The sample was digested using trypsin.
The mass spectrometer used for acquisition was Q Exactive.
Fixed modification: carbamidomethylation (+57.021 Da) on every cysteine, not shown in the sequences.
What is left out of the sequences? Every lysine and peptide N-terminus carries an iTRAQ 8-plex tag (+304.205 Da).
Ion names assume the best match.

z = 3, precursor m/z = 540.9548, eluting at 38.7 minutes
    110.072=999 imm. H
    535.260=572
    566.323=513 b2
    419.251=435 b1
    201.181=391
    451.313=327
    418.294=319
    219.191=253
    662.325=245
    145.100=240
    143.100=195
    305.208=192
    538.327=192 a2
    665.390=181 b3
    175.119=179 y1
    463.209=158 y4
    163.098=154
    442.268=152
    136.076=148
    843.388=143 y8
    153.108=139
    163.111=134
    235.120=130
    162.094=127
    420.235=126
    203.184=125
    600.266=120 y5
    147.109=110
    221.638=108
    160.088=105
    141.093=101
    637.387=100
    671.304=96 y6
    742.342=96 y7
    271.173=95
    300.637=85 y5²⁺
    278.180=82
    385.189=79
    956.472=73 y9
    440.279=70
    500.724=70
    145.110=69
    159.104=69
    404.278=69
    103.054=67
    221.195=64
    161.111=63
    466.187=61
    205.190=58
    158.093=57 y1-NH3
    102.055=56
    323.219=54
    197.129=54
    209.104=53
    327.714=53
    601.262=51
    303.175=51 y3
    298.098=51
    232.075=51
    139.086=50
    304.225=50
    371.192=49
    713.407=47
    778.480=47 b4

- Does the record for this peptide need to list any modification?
  None.

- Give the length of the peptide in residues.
  The peptide is 12 residues long.

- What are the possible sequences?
  1. NFVLTAAHCAGR | very strong, 99%

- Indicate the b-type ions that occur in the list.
  b1, b2, b3 and b4.

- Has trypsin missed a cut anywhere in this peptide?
  It has none.